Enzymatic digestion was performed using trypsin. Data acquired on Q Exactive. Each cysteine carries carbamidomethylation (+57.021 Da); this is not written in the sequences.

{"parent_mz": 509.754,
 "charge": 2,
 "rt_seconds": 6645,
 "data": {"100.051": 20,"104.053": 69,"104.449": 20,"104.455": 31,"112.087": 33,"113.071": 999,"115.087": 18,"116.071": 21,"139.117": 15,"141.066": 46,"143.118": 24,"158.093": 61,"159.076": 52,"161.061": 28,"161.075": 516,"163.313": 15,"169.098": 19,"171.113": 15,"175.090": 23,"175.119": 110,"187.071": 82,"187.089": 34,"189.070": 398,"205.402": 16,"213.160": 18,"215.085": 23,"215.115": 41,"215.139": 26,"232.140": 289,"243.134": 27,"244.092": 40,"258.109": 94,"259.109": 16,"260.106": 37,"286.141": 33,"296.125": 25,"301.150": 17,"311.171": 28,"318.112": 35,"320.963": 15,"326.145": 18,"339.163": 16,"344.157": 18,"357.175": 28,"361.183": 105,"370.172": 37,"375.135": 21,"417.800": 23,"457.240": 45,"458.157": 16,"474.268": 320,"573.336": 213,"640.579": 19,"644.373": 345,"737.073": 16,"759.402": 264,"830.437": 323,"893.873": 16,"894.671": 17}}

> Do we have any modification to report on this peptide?
No, none.

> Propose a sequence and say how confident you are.
GMADAVLEGR, 99%

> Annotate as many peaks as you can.
a2 (161.075), b2 (189.070), y6 (644.373), y8 (830.437), y4 (474.268), y2 (232.140), y7 (759.402), y5 (573.336), y1 (175.119), y3 (361.183), internal-ADA (258.109), internal-AD (187.071), imm. M (104.053), y1-NH3 (158.093), internal-AD-CO (159.076), y4-NH3 (457.240), y2-NH3 (215.115), b3 (260.106), internal-MAD (318.112), internal-DAV (286.141), imm. R-NH3 (112.087), internal-ADAV (357.175), internal-LE (243.134), internal-LE-CO (215.139), internal-AV-CO (143.118), b4 (375.135), y3-NH3 (344.157), internal-VL (213.160), internal-AV (171.113)

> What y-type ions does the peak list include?
y1, y2, y3, y4, y5, y6, y7 and y8.

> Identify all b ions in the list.
b2, b3 and b4.